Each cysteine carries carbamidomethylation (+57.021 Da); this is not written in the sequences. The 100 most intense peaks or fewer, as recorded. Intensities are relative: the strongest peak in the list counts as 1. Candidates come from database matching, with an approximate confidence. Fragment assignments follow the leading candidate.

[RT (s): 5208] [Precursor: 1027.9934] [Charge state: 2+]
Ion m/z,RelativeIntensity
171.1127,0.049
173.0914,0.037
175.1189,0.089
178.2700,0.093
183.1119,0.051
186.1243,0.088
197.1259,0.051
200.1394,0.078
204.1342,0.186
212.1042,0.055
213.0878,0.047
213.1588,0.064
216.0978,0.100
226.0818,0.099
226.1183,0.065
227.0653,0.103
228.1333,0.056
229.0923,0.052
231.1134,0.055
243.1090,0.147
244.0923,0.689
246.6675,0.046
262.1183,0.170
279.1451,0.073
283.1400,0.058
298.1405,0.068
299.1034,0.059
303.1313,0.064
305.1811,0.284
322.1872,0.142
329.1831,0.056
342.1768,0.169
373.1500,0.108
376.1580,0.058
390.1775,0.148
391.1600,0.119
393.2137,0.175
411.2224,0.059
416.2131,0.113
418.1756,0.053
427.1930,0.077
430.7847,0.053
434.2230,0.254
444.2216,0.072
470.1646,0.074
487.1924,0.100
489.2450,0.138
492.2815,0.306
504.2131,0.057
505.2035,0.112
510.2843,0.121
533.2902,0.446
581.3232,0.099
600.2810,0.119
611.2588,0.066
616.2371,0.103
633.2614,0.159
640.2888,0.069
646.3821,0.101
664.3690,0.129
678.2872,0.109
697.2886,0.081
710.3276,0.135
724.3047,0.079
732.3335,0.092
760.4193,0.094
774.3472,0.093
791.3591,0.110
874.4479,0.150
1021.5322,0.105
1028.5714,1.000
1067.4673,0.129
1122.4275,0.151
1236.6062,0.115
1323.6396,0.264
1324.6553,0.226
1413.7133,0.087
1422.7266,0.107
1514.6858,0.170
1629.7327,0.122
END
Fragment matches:
204.1342	y2
305.1811	y3
434.2230	y4
533.2902	y5
646.3821	y6
760.4193	y7
874.4479	y8
1021.5322	y9
1236.6062	y11
1323.6396	y12
1422.7266	y13
244.0923	b2
391.1600	b3
505.2035	b4
633.2614	b5
732.3335	b6
186.1243	y2-H2O
416.2131	y4-H2O
226.0818	b2-H2O
227.0653	b2-NH3
373.1500	b3-H2O
487.1924	b4-H2O
616.2371	b5-NH3
216.0978	a2
200.1394	internal-QV-CO
213.1588	internal-IV
228.1333	internal-QV
229.0923	internal-NN
243.1090	internal-NQ
262.1183	internal-FN
303.1313	internal-SSQ
342.1768	internal-NQV
376.1580	internal-FNN
390.1775	internal-QFN
489.2450	internal-FNQV
Candidates, best first:
1) DQFNQVSSQFNNIVETGK [99%]
Modified residues: none
Elemental formula: C88H135N25O32
Calculated monoisotopic mass: 2053.9705 Da
Error: +0.9 ppm
Share of listed intensity explained: 51%
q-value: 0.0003
Precursor neutral mass: 2053.972 Da
Termini: one end was not made by the enzyme
Order not fixed by the main ion series: D1-Q2, S8-Q9, G17-K18

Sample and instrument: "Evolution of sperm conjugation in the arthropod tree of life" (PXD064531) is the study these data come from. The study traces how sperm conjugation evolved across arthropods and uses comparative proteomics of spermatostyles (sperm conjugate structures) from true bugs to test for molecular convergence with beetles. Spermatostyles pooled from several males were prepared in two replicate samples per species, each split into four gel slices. The sample: organism: Cuerna striata; material: spermatostyles (pooled from several males); extract: SDS-PAGE gel slice, in-gel tryptic digest; fraction: gel slice 4. Protease: trypsin. The instrument in this experiment was Orbitrap Fusion Lumos.